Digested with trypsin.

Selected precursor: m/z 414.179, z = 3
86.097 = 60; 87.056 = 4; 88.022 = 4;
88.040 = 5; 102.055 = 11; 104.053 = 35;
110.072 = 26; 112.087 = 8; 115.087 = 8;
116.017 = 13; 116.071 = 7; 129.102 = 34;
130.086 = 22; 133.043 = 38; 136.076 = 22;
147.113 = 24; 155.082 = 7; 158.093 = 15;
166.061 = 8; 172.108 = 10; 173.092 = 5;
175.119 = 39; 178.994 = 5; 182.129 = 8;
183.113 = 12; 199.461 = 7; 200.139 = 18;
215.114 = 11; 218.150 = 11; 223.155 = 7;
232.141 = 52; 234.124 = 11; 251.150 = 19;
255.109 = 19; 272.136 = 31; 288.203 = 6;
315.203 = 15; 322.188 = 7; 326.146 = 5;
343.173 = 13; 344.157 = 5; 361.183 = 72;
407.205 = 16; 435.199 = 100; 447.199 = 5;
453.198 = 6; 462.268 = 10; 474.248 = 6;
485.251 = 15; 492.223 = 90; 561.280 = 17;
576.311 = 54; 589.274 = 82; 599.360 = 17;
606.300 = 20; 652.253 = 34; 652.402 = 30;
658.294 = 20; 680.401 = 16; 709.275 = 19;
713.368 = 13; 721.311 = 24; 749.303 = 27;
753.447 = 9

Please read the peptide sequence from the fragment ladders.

Precursor at m/z 414.179 and 3+, hence neutral mass 1239.515 Da.

y ladder from the C-terminus, baseline water + proton = 19.018:
y1 175.119: +156.101 = R
y2 232.141: +57.022 = G
y3 361.183: +129.042 = E
y4 492.223: +131.040 = M
y5 652.253: +160.030 = C(+57.02)
y6 709.275: +57.022 = G
MH+ minus the last y ion: 531.25 = a stretch that the mass alone does not identify

b ladder (N-terminus first), start = proton (1.007):
b2 272.136: +271.129 = a gap, perhaps D + R
b3 435.199: +163.063 = Y
b5 589.274: +154.075 = a gap, perhaps G + P
b6 749.303: +160.029 = C(+57.02)

From b 435.199, y 709.275 and the neutral mass: 97.06 = P

From these steps alone: (271.129 Da)YPGC(cam)MEGR.

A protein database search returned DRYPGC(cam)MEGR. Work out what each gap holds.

DR weighs 271.128, for the gap of 271.129.
The peptide's calculated mass is 1239.512 Da.

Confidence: 0.99
Peak assignments: 175.119 (y1), 232.141 (y2), 361.183 (y3), 492.223 (y4), 652.253 (y5), 709.275 (y6), 272.136 (b2), 435.199 (b3), 589.274 (b5), 749.303 (b6), 158.093 (y1-NH3), 215.114 (y2-NH3), 343.173 (y3-H2O), 344.157 (y3-NH3), 255.109 (b2-NH3), 88.040 (a1), 407.205 (a3), 561.280 (a5), 721.311 (a6), 155.082 (int. PG), 474.248 (int. RYPG), 102.055 (immonium E), 104.053 (immonium M), 112.087 (immonium R-NH3), 133.043 (immonium C(cam)), 136.076 (immonium Y)